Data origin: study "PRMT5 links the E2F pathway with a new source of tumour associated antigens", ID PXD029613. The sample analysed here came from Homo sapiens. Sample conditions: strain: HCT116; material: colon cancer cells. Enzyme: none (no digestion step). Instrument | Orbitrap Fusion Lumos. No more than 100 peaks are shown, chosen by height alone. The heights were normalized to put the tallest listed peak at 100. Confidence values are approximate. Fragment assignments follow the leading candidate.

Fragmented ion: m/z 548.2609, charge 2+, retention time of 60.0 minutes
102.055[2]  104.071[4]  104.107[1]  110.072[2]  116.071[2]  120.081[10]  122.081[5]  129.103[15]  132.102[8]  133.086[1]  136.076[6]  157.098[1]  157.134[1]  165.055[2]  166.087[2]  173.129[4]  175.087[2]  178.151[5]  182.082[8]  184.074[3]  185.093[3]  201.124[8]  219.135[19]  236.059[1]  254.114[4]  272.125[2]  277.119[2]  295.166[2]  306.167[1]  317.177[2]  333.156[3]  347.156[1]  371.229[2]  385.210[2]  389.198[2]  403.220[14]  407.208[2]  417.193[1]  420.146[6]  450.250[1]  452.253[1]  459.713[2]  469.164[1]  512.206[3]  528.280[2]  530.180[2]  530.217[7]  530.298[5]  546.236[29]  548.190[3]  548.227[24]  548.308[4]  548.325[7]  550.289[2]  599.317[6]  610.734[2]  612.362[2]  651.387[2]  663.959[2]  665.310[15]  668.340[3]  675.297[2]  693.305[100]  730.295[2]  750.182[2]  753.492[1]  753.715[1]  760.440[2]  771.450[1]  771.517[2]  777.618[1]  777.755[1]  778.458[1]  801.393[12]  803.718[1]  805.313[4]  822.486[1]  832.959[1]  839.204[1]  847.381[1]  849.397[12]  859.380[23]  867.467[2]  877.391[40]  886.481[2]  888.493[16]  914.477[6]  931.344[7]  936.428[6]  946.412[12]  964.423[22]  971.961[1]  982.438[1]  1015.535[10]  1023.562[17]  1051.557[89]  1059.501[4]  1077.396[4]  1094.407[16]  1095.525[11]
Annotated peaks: immonium E (102.055); immonium F (120.081); y1 (132.102); internal PS-CO (157.098); internal PS (185.093); y2-H2O (201.124); y2 (219.135); internal PSS-H2O (254.114); internal PSS (272.125); internal EF (277.119); y3 (306.167); b5++ (347.156); y4-H2O (385.210); a3 (389.198); y4 (403.220); b3 (417.193); b4 (546.236); y5 (550.289); a5 (665.310); b5-H2O (675.297); b5 (693.305); a7 (849.397); b7-H2O (859.380); b7 (877.391); a8 (936.428); b8-H2O (946.412); b8 (964.423); precursor (1095.525)
Peptide matches: {"REMEFPSSL": "99%"}
Modifications: none
Formula: C47H74N12O16S
Calculated mass: 1094.5066 Da
Error: +0.5 ppm
Share of listed intensity explained: 48%
Bonds covered: 6 of 8
Stretches of unproven order: R1-M3